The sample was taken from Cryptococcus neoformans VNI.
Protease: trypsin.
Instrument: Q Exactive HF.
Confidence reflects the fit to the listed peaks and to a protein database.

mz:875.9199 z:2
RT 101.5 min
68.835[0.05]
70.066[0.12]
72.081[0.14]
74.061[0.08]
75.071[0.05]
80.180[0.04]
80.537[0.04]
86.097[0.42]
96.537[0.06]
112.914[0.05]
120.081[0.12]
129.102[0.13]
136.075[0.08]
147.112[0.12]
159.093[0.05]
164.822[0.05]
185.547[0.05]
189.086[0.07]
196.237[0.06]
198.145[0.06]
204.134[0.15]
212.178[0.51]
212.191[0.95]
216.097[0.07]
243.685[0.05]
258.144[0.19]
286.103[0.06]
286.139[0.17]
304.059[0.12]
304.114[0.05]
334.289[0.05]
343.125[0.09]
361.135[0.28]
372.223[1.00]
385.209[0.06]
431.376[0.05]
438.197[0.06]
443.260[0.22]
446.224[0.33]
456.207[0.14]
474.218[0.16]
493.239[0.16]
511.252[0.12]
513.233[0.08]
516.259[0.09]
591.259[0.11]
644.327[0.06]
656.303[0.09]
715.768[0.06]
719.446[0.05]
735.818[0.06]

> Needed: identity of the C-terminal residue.
K, lysine.

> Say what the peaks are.
y4 372.223
immonium L/I 86.097
a5 446.224
b4 361.135
y5 443.260
y3-NH3 258.144
internal DGI 286.139
b5 474.218
y2 204.134
b5-H2O 456.207
y1-H2O 129.102
immonium P 70.066
y1 147.112
immonium F 120.081
b4-H2O 343.125
a1 74.061
b6-H2O 513.233
b2 189.086
b3-H2O 286.103
b7 644.327
b3 304.114

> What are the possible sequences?
TSDGIGLEDIC(+57.02)FAPAGK 99%

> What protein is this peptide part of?
Niemann-Pick C1 protein (CNAG_02298, J9VSE9), residues 450 to 466.

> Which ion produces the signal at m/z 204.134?
m/z 204.134 is labelled y2, which refers to the last 2 residues (GK), charge 1+.

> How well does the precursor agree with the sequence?
The theoretical m/z is 875.9195, which gives an error of +0.5 ppm.